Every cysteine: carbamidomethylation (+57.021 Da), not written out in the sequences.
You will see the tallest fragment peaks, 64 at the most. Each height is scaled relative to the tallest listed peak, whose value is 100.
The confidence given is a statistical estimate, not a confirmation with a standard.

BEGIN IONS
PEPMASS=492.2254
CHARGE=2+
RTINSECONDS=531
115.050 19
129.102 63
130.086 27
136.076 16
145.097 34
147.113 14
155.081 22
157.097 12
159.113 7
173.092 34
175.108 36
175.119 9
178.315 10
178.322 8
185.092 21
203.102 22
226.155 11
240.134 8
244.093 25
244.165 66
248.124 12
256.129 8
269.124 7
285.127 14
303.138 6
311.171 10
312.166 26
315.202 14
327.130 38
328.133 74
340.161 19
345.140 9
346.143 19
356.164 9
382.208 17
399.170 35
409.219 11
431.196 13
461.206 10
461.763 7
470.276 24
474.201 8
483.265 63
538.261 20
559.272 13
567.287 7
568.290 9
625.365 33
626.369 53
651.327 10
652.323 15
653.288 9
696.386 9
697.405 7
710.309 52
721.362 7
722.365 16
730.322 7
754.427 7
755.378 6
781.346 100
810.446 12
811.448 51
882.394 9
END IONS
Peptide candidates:
- TTAGDEYAR [almost certain, 99%]
PTMs: none; Precursor error: +0.7 ppm; Matched intensity: 25%; Bonds covered: 7 of 8; Observed mass: 982.436 Da
Peaks accounted for: y7 at 781.35, y6 at 710.31, a2 at 175.11, internal AGD at 244.09, b2 at 203.10, b2-H2O at 185.09, y4 at 538.26, imm. Y at 136.08, y3 at 409.22, internal TAGD at 345.14, y8 at 882.39, y5 at 653.29, y1 at 175.12, b3-H2O at 256.13

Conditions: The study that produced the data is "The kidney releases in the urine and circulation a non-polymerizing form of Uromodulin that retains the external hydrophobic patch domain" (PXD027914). Sample conditions: organism: Homo sapiens; method: Orbitrap Fusion Lumos, trypsin digest, EThcD. The sample was digested using trypsin. Precursors were fragmented using HCD.